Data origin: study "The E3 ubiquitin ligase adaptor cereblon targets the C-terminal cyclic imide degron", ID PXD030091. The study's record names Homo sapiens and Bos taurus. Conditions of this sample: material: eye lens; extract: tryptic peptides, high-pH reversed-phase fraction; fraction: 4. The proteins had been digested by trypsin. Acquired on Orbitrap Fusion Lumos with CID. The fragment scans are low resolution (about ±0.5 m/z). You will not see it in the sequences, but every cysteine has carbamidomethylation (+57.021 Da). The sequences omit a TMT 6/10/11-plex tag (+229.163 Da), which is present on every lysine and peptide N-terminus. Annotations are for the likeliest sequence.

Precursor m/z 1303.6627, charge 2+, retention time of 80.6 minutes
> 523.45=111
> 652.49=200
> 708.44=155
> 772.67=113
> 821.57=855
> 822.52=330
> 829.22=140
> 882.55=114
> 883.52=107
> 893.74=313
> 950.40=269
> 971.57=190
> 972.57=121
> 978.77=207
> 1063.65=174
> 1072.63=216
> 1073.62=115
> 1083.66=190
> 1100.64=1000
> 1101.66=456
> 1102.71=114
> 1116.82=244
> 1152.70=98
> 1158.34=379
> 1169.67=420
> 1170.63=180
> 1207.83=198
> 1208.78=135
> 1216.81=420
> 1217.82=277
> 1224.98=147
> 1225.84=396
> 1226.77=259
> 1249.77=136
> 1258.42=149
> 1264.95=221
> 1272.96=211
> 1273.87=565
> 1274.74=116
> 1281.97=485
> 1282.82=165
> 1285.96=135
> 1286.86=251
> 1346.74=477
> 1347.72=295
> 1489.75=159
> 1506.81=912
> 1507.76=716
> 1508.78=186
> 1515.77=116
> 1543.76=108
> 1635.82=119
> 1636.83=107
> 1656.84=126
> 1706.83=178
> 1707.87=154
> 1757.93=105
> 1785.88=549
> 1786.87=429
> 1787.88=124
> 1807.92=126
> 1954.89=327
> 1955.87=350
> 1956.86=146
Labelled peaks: b2 (523.45), b3 (652.49), y6 (708.44), b11++ (772.67), y7 (821.57), y7 13C (822.52), b12++ (829.22), b5-H2O (882.55), b13++ (893.74), y8 (950.40), b6 (971.57), b6 13C (972.57), y9 (1063.65), a7 (1072.63), b7-NH3 (1083.66), b7 (1100.64), b7 13C (1101.66), b17++ (1116.82), b19++ (1216.81), y11 (1249.77), y12 (1346.74), y12 13C (1347.72), y13-NH3 (1489.75), y13 (1506.81), y13 13C (1507.76), a11 (1515.77), b11 (1543.76), y14 (1635.82), y14 13C (1636.83), b12 (1656.84), y15 (1706.83), y15 13C (1707.87), a13 (1757.93), b13 (1785.88), b13 13C (1786.87), y16 (1807.92), y17 (1954.89), y17 13C (1955.87)
What it could be:
* RHEFTAECPSVLELGFETVR [almost certain, 99%]
Modifications: only the fixed ones; Monoisotopic mass: 2605.3162 Da; Mass error: -2.0 ppm; Cleavages seen: 14 of 19; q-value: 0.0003; Stretches of unproven order: R1-H2, S10-V11, G15-E17, T18-V19